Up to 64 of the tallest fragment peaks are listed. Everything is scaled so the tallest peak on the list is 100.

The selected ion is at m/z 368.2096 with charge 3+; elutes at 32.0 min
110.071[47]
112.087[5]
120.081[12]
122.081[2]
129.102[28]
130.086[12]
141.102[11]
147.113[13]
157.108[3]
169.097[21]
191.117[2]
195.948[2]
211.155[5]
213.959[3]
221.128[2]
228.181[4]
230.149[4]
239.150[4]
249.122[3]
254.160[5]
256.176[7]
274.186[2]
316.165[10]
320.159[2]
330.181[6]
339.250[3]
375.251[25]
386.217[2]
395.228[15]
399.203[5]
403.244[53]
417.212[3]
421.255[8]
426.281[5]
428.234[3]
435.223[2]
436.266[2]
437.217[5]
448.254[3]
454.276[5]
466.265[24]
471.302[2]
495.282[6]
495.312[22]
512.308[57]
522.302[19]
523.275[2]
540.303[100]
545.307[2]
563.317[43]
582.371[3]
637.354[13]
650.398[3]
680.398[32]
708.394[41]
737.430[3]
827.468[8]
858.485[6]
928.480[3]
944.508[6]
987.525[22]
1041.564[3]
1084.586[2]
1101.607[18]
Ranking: {"RVFHPAFTK": "almost certain, 99%"}
Mods: none; Monoisotopic mass: 1101.6083 Da; Precursor mass error: -1.2 ppm; Share of listed intensity explained: 76%; Cleavages seen: 7 of 8; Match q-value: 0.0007; Source protein: Growth hormone-inducible transmembrane protein (GHITM, Q9H3K2); Residues: 15-23; Species: Homo sapiens; Measured neutral mass: 1101.607 Da; Residues the ladder does not order: R1-V2
Labelled peaks:
- H immonium, 110.07
- R-17 immonium, 112.09
- b_2-17^2, 120.08
- y_1-18, 129.10
- y_1-17, 130.09
- int. PA-28, 141.10
- y_1, 147.11
- int. PA, 169.10
- int. FT-28, 221.13
- a_2, 228.18
- y_2-18, 230.15
- b_2-17, 239.15
- int. FT, 249.12
- b_2, 256.18
- int. PAF, 316.17
- int. AFT, 320.16
- a_3, 375.25
- b_3-17, 386.22
- y_3, 395.23
- b_3, 403.24
- int. PAFT, 417.21
- b_7^2, 428.23
- y_4-18, 448.25
- y_4, 466.27
- a_4, 512.31
- b_4-17, 523.28
- b_4, 540.30
- y_5-18, 545.31
- y_5, 563.32
- b_5, 637.35
- a_6, 680.40
- b_6, 708.39

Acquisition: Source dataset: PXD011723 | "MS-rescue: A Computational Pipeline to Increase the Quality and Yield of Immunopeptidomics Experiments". This one is from Homo sapiens. Protease: none. The measurements were made on Orbitrap Fusion Lumos.